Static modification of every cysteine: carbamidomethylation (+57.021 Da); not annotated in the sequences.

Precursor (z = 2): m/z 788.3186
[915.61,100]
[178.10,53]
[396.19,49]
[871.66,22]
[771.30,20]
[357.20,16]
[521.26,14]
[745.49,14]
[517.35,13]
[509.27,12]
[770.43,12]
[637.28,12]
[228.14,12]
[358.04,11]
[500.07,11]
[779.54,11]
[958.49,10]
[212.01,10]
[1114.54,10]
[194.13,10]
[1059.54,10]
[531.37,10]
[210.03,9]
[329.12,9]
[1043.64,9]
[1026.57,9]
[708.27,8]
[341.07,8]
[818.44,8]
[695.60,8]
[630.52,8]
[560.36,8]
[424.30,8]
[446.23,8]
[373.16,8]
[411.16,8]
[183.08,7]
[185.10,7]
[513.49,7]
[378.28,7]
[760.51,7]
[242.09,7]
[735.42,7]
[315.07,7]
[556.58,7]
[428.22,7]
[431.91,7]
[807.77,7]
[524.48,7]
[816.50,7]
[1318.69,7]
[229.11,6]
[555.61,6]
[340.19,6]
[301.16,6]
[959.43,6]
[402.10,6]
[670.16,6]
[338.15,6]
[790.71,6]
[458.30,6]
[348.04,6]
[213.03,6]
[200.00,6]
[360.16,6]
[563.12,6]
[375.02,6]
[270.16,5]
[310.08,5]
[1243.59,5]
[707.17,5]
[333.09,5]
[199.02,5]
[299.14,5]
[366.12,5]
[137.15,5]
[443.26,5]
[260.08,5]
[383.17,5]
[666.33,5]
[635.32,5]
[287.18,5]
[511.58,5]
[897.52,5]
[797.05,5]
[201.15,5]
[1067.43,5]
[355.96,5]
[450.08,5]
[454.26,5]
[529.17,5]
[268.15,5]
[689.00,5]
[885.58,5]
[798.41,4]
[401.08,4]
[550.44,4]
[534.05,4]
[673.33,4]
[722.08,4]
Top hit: CPDGSTCCELPSGK[Label:13C(6)15N(2)]
How sure: 0.90
Modified residues: a heavy SILAC label on K14 | Elemental formula: C54[13C]6H98N16[15N]2O25S3 | Precursor mass error: -1.8 ppm | Share of listed intensity explained: 22% | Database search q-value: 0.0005 | From protein: Progranulin (GRN, P28799) | Position in protein: 215-228 | Species: Homo sapiens | Precursor neutral mass: 1574.623 Da | Stretches of unproven order: G4-S5, C8-E9, G13-K14
Explained peaks: 137.15 (y1-H2O); 194.13 (y2-H2O); 212.01 (y2); 299.14 (y3); 373.16 (b3); 378.28 (y4-H2O); 396.19 (y4); 402.10 (a4); 509.27 (y5); 517.35 (b5); 521.26 (y9-H2O(2+)); 708.27 (y13(2+)); 779.54 (parent-H2O(2+)); 798.41 (y7); 958.49 (y8); 959.43 (y8 isotope); 1059.54 (y9); 1067.43 (b9); 1318.69 (y12)

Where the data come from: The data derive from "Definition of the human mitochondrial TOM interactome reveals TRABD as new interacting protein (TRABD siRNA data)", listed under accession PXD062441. The sample comes from Homo sapiens. Experimental condition: strain: HEK293 Flp-In T-REx; material: whole cell lysate; medium: SILAC DMEM high glucose with 10% dialyzed FBS; time: 72 h after siRNA transfection; silac mix: TRABD siRNA versus non-targeting siRNA. The digesting enzyme was trypsin. Instrument: Orbitrap Ascend, HCD. Fragment masses are of low resolution, good to about 0.5 m/z.